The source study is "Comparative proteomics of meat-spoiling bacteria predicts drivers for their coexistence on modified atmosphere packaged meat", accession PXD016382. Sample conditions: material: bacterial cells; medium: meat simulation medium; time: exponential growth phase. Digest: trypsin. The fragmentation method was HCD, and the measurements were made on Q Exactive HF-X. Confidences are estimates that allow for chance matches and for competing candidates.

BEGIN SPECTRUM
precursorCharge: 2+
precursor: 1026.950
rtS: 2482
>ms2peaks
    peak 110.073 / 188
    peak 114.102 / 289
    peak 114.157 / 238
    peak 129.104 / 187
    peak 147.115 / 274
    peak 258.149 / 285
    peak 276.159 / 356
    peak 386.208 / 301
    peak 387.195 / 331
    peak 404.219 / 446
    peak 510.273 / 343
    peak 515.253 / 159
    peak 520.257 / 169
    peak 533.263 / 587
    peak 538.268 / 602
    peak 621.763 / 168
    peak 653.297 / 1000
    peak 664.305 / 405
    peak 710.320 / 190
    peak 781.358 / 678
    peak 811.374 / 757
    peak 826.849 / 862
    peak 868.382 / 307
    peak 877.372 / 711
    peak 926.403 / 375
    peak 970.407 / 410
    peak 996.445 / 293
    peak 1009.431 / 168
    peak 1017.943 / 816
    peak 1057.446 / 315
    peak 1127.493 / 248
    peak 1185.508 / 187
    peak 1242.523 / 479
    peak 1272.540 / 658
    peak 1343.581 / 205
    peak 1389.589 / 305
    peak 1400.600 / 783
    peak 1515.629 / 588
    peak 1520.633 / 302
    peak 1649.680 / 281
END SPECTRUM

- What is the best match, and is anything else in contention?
  IGETHDGASQMDFMEQEK, probability 0.99

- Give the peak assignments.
  110.073 immonium H, 129.104 y1-H2O, 147.115 y1, 258.149 y2-H2O, 276.159 y2, 386.208 y3-H2O, 387.195 y3-NH3, 404.219 y3, 510.273 a5, 515.253 y4-H2O, 520.257 b5-H2O, 533.263 y4, 538.268 b5, 621.763 b12^2+, 653.297 b6, 664.305 y5, 710.320 b7, 781.358 b8, 811.374 y6, 826.849 y14^2+, 868.382 b9, 877.372 y15^2+, 926.403 y7, 970.407 y17^2+, 996.445 b10, 1017.943 precursor-H2O^2+, 1057.446 y8, 1127.493 b11, 1185.508 y9, 1242.523 b12, 1272.540 y10, 1343.581 y11, 1389.589 b13, 1400.600 y12, 1515.629 y13, 1520.633 b14, 1649.680 b15

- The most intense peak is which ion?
  Ion: b6. m/z: 653.297. Corresponds to the first 6 residues (IGETHD), charge 1+.

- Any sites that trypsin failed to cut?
  No missed sites.

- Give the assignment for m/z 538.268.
  m/z 538.268 = b5; the first 5 residues (IGETH), charge 1+.